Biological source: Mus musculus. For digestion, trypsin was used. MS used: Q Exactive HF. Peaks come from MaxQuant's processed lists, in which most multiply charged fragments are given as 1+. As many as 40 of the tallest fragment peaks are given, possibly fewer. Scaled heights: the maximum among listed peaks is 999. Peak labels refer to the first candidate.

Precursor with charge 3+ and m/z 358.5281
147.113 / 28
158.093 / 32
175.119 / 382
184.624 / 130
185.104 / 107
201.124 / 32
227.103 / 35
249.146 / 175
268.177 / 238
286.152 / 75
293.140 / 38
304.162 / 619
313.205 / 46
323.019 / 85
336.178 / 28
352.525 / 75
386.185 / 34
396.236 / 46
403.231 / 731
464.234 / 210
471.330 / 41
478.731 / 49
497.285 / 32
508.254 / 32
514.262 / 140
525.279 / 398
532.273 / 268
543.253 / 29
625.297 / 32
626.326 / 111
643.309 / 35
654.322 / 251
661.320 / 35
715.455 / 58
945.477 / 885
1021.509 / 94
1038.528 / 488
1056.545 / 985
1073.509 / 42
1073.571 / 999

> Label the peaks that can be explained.
y1 at 175.12 | y2 at 304.16 | y3 at 403.23 | y4 at 532.27 | y5 at 661.32 | y7 at 945.48 | b5^2+ at 336.18 | y1-NH3 at 158.09 | y2-H2O at 286.15 | y4-H2O at 514.26 | y5-H2O at 643.31 | y6-H2O^2+ at 386.19 | y7-H2O^2+ at 464.23 | b2-NH3 at 268.18 | b3-NH3 at 396.24 | b4-NH3 at 525.28 | b5-NH3 at 654.32 | prec-H2O^3+ at 352.53 | prec at 1073.57 | RQEE internal at 543.25

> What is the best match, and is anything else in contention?
KRQEEVER (almost certain)

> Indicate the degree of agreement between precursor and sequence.
The m/z calculates to 358.5281, so the error is 0.0 ppm.

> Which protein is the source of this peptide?
Cell division cycle and apoptosis regulator protein 1 (Ccar1, Q8CH18), residues 704 to 711.

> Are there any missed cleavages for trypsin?
2, on the C-terminal side of K1 and R2.